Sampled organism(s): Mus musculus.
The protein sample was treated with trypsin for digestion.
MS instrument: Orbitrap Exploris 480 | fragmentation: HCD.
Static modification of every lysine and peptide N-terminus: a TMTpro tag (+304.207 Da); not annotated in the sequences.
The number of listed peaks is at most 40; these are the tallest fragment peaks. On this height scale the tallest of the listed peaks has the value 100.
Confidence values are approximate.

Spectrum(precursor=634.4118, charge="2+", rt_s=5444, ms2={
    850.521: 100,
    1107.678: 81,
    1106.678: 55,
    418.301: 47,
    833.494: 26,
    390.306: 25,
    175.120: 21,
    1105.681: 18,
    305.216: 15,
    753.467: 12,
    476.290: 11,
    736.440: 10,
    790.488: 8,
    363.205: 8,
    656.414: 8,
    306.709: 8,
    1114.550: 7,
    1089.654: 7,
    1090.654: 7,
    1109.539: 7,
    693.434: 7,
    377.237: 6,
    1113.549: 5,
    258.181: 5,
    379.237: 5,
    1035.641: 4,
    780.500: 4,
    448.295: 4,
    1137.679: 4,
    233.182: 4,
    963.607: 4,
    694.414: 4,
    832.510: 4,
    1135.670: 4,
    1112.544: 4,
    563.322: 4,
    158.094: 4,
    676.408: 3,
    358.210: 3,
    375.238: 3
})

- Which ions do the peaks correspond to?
  175.120 y1 +R; 375.238 y3 +SL; 656.414 y6 +PAI; 753.467 y7 +P; 377.237 y7(2+); 850.521 y8 +P; 418.301 b1 +L; 780.500 b5; 158.094 y1-17; 358.210 y3-17; 736.440 y7-17; 832.510 y8-18; 833.494 y8-17; 390.306 a1; 363.205 int PPPA; 379.237 int PPAI; 476.290 int PPPAI; 563.322 int PPPAIS; 305.216 tag ion

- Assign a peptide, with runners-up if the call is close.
  LPPPAISLR (prob. 99%)